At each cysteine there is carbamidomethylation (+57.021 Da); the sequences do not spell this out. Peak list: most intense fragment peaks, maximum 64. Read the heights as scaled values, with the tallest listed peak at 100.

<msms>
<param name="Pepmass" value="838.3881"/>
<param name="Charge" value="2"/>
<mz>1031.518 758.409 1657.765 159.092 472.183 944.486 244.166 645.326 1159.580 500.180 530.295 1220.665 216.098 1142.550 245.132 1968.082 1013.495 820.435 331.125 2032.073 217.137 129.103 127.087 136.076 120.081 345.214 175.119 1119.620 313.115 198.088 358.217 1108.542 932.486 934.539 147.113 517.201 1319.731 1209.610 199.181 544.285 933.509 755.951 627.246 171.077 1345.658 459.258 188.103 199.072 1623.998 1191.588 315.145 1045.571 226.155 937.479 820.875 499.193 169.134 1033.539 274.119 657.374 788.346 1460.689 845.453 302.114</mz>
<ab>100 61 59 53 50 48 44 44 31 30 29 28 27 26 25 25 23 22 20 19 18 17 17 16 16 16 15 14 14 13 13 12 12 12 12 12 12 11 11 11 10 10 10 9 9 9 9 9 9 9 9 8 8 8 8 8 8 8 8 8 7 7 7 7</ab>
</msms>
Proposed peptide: QSDWQSWLDANTPK [0.99]
Mods: none
Chemical formula: C74H106N20O25
Intensity explained: 55%
Bonds covered: 12 of 13
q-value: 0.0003
Species: Enterobacter cloacae
Precursor neutral mass: 1674.762 Da
Stretches of unproven order: Q1-S2
What each peak is: 1031.518: y9; 758.409: y7; 159.092: imm. W; 944.486: y8; 244.166: y2; 645.326: y6; 1159.580: y10; 500.180: b4-17; 530.295: y5; 216.098: b2; 1142.550: y10-17; 331.125: b3; 129.103: y1-18; 345.214: y3; 313.115: b3-18; 198.088: b2-18; 147.113: y1; 517.201: b4; 1345.658: y11; 459.258: y4; 188.103: a2; 199.072: b2-17; 315.145: WQ internal; 226.155: y2-18; 499.193: b4-18; 274.119: SW internal; 1460.689: y12; 302.114: DW internal

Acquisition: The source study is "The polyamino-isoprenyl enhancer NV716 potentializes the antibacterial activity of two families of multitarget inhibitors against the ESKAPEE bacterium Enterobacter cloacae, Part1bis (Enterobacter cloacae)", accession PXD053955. Sample origin: Enterobacter cloacae. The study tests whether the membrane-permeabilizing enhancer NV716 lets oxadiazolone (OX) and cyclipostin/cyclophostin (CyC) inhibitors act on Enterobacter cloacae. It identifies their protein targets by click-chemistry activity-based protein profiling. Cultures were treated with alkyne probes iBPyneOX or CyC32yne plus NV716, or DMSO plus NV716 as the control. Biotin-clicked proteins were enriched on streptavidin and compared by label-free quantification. Cells treated overnight with probe plus NV716 were bead-lysed, clicked to desthiobiotin-PEG3-azide and enriched on streptavidin. Proteins ran briefly into a NuPAGE gel and were trypsin digested. LC-MS/MS ran on a Q Exactive Plus with HCD, label-free quantification. Conditions of this sample: strain: ATCC 23355; material: cell lysate; extract: streptavidin enrichment of click-labelled proteins. Enzymatic digestion was performed using trypsin. These spectra were measured on Q Exactive Plus. Multiply charged fragments may be listed at their singly charged m/z, since the data were charge-deconvoluted.